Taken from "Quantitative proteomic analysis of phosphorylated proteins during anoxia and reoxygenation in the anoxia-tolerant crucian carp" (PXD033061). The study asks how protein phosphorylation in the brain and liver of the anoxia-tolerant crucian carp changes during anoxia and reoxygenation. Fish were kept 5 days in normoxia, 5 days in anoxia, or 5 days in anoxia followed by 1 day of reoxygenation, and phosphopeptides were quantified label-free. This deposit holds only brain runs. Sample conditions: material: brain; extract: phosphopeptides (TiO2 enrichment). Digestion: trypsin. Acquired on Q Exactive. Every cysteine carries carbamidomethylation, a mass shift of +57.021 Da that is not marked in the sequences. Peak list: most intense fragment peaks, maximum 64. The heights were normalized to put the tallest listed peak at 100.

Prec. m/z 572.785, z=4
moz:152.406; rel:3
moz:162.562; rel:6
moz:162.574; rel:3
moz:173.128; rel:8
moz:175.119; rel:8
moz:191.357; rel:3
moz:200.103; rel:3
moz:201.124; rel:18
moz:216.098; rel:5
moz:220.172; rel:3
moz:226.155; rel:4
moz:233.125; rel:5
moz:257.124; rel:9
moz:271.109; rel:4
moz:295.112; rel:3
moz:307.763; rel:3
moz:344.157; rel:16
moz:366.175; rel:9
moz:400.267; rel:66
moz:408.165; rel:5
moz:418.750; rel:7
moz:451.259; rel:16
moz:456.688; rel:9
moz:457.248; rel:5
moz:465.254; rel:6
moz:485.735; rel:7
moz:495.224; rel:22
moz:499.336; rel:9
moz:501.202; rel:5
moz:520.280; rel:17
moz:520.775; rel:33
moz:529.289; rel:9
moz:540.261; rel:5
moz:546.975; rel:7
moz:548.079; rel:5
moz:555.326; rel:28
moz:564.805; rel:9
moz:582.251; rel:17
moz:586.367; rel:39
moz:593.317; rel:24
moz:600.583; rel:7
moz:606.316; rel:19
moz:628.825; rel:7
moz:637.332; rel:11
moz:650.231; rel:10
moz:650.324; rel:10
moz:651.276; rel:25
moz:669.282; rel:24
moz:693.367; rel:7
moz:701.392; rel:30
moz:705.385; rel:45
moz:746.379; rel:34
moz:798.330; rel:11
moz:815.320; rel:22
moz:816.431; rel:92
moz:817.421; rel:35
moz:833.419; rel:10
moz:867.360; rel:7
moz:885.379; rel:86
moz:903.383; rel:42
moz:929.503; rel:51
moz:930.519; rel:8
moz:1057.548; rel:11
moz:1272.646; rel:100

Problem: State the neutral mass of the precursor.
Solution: First m/z − 1.00728, then × 4: 2287.111 Da.

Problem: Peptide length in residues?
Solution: 21 residues in total.

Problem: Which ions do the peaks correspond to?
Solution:
m/z 175.119: y1+ +R
m/z 400.267: y3+ +PK
m/z 499.336: y4+ +V
m/z 586.367: y5+ +S
m/z 701.392: y6+ +D
m/z 816.431: y7+ +D
m/z 929.503: y8+ +I
m/z 465.254: y8++
m/z 1057.548: y9+ +Q
m/z 529.289: y9++
m/z 564.805: y10++ +A
m/z 593.317: y11++ +G
m/z 1272.646: y12+ +S
m/z 693.367: y13++ +L
m/z 366.175: b3+ +DLH
m/z 495.224: b4+ +E
m/z 582.251: b5+ +S
m/z 669.282: b6+ +S
m/z 903.383: b8+ +FS
m/z 520.280: y9-H2O++
m/z 520.775: y9-NH3++
m/z 651.276: b6-H2O+
m/z 798.330: b7-H2O+
m/z 885.379: b8-H2O+
m/z 201.124: a2+
m/z 200.103: int(AQ)
m/z 216.098: int(SGA)
m/z 226.155: int(PK)
m/z 257.124: int(GAQ)
m/z 344.157: int(SGAQ)

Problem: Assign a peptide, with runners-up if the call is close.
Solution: DLHESSFSLSGAQIDDSVPKR
Assignment confidence: 99%

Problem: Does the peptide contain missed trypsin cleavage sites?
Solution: 1, C-terminal to K20.